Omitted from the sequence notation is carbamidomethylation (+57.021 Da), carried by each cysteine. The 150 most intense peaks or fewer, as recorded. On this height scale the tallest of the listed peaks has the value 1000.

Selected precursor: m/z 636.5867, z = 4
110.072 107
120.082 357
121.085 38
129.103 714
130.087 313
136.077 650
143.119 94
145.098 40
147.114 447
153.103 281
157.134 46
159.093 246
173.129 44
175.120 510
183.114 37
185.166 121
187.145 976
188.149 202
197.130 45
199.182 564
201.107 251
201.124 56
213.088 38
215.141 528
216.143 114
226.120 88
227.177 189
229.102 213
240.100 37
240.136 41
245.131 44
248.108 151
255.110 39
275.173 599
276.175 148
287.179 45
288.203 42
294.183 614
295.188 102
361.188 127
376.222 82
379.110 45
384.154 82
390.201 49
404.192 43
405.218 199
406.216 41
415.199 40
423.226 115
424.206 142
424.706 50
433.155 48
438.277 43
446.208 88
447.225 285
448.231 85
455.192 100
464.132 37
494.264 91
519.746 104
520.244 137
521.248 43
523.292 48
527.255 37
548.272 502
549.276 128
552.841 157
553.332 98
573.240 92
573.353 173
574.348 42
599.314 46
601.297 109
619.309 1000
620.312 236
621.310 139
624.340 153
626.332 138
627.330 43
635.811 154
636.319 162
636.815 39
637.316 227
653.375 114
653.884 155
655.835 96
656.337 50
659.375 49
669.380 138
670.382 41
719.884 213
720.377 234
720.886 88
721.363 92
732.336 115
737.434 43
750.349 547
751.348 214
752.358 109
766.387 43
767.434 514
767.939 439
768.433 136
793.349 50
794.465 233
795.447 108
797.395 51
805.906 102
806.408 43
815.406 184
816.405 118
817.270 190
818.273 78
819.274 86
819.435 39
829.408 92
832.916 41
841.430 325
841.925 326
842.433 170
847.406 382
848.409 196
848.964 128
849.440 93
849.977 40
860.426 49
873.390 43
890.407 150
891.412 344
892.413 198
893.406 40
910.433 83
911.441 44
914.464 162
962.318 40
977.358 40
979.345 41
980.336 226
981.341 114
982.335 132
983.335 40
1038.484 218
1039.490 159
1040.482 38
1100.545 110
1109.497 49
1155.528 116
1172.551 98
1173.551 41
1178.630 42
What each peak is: {"147.114": "y1 +K", "275.173": "y3 +GA", "390.201": "y4 +D", "447.225": "y5 +G", "548.272": "y6 +T", "619.309": "y7 +A", "750.349": "y8 +M", "847.406": "y9 +P", "424.206": "y9++", "552.841": "b10++", "653.375": "b12++ +SN", "767.434": "b14++ +ID", "848.964": "b15++ +Y", "129.103": "y1-H2O", "130.087": "y1-NH3", "201.124": "y2-NH3", "601.297": "y7-H2O", "732.336": "y8-H2O", "415.199": "y9-H2O++", "183.114": "b2-NH3", "573.240": "PMATGD internal", "136.077": "Imm-Y", "276.175": "y3 M+1", "424.706": "y9++ M+1", "448.231": "y5 M+1", "549.276": "y6 M+1", "620.312": "y7 M+1", "621.310": "y7 M+2", "751.348": "y8 M+1", "752.358": "y8 M+2", "767.939": "b14++ M+1", "848.409": "y9 M+1"}
Leading candidate: AKRPGLRLPDSNIDYPMATGDGAK
Conf.: 0.90
Also possible: -
Modified residues: none
Elemental formula: C109H179N33O35S
Intensity explained: 36%
Protein: Leucine-rich repeat transmembrane protein FLRT1 (FLRT1, Q9NZU1)
Residues: 414-437
Observed mass: 2542.318 Da
Order not fixed by the main ion series: A1-D10, S11-N12, I13-D14, G22-A23

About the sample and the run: The sample was prepared from Homo sapiens. Enzyme: trypsin. Fragment ions were generated by HCD.